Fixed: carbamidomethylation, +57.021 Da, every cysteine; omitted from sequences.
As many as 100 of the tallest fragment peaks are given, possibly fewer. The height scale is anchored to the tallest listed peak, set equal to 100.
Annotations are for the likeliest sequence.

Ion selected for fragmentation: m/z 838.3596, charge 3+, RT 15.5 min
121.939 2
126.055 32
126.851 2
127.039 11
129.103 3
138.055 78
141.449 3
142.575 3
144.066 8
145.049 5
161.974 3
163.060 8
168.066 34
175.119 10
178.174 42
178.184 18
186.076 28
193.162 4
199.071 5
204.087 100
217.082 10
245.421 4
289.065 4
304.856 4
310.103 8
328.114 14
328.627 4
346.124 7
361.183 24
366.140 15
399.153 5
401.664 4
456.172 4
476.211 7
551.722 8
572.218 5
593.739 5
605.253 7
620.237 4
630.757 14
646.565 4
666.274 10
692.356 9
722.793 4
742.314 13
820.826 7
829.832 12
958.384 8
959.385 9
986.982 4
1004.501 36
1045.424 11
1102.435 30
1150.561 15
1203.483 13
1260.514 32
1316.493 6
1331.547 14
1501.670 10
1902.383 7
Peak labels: y(1) +R (175.119) | y(3) +GE (361.183) | y(4) +D (476.211) | y(5) +E (605.253) | y(6) +H (742.314) | y(8) +SE (958.384) | y(9) +S (1045.424) | y(10) +G (1102.435) | y(10)^2+ (551.722) | y(11) +T (1203.483) | y(12) +G (1260.514) | y(12)^2+ (630.757) | y(13) +A (1331.547) | y(13)^2+ (666.274) | y(11)-NH3^2+ (593.739) | y(16)-H2O^2+ (829.832) | internal-ESE-H2O (328.114) | internal-ESE (346.124) | y(8) iso1 (959.385)
Peptide: HDLSLDRESEAGTGSSEHEDGER
Confidence in the match: probable
Modifications: none
Calculated mass: 2512.0698 Da
Cleavages seen: 11 of 22
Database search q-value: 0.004
Taxon: Homo sapiens
Neutral mass: 2512.057 Da
Residues whose order the peaks leave open: H1-E10, S16-E17, G21-E22

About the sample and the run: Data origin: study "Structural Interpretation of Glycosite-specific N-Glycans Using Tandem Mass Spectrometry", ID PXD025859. Conditions of this sample: organism: Mus musculus; material: brain; treatment: untreated; extract: MAX glycopeptide enrichment. The protease here was trypsin. The fragmentation method was HCD, and the measurements were made on Orbitrap Fusion Lumos.